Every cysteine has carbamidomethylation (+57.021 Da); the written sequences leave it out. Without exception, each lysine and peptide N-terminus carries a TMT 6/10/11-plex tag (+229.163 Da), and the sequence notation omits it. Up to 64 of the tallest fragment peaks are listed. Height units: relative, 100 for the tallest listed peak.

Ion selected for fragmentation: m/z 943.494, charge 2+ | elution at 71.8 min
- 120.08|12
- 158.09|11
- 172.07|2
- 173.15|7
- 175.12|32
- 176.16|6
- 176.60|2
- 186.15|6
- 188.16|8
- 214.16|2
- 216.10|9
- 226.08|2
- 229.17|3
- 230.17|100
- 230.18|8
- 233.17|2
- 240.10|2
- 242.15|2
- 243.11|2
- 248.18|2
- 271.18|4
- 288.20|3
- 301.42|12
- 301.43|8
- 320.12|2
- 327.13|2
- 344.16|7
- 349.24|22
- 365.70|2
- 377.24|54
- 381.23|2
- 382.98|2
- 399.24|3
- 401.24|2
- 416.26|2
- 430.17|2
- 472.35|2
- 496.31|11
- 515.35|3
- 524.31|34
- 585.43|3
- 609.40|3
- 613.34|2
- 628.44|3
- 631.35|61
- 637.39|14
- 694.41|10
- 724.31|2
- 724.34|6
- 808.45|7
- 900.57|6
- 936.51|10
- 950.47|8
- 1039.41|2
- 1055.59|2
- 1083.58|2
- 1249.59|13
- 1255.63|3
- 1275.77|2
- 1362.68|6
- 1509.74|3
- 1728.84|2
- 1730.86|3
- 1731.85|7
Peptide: FFLGNQFGDSQQLR
Confidence in the match: almost certain, 99%
Modifications: only the fixed ones | Calculated mass: 1884.9685 Da | Intensity explained: 79% | Cleavages seen: 11 of 13 | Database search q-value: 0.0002 | Order taken from the database: G8-D9, S10-Q11
Peak identities: whole tag 230.17; y5 631.35; b1 377.24; b2 524.31; y1 175.12; a1 349.24; b3 637.39; y11 1249.59; immonium F 120.08; a2 496.31; y1-NH3 158.09; b4 694.41; b6 936.51; int. SQ 216.10; y8 950.47; int. SQQ 344.16; b5 808.45; y12 1362.68; y2-NH3 271.18; b9 1255.63; y2 288.20; a3 609.40; y13 1509.74; y3-NH3 399.24; b7 1083.58; int. NQ 243.11; y5-H2O 613.34; y3 416.26; a7 1055.59; int. QL 242.15; int. FGD 320.12; int. QL-CO 214.16; int. GN 172.07

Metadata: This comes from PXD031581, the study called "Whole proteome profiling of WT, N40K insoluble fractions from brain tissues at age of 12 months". The sample under study is from Mus musculus. Conditions of this sample: run type: fraction series; material: hippocampus; time: 12 months of age; extract: RIPA-insoluble fraction (8 M urea, 2% SDS); tmt mix: wild type and N40K transgenic; fraction: 36. The sample was digested using trypsin. Acquired on Q Exactive HF with HCD.